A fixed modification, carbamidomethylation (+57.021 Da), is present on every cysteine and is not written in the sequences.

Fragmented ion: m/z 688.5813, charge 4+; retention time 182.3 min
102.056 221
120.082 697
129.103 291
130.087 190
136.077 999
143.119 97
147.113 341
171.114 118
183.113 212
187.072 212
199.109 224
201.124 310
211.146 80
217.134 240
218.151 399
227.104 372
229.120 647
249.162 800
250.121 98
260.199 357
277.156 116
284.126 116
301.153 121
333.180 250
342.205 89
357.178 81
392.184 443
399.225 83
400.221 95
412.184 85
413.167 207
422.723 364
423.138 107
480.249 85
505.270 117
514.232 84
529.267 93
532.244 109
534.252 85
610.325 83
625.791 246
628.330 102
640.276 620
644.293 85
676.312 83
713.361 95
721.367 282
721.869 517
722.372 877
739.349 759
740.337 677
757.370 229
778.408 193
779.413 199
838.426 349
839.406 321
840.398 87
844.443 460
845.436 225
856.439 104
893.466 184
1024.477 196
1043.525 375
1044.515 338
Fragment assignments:
147.113	y1
218.151	y2
333.180	y3
480.249	y4
640.276	y5
739.349	y6
838.426	y7
1024.477	y9
625.791	y11++
676.312	y12++
229.120	b2
529.267	b5
628.330	b6
757.370	b7
856.439	b8
129.103	y1-H2O
130.087	y1-NH3
610.325	b6-H2O
740.337	b7-NH3
839.406	b8-NH3
201.124	a2
284.126	internal PEG
301.153	internal ATQ
357.178	internal QVE
400.221	internal ATQV
413.167	internal PEGQ[Deamidated]
532.244	internal PFGET
102.056	imm(E)
120.082	imm(F)
Possible peptides:
1. IDATQVEVNPFGETPEGQ[Deamidated]VVCFDAK - 99%
Molecular formula: C120H183N29O43S
Precursor error: +7.8 ppm
Matched intensity: 46%
Species: Homo sapiens
Precursor neutral mass: 2750.296 Da
Order not fixed by the main ion series: I1-D2, A3-Q5, N9-E13, P15-E16, G17-Q18

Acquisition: In terms of species, the sample is from Homo sapiens. Sample conditions: method: Q Exactive, LC-MS/MS. Enzyme used for proteolysis: trypsin. MS2 fragmentation method: HCD.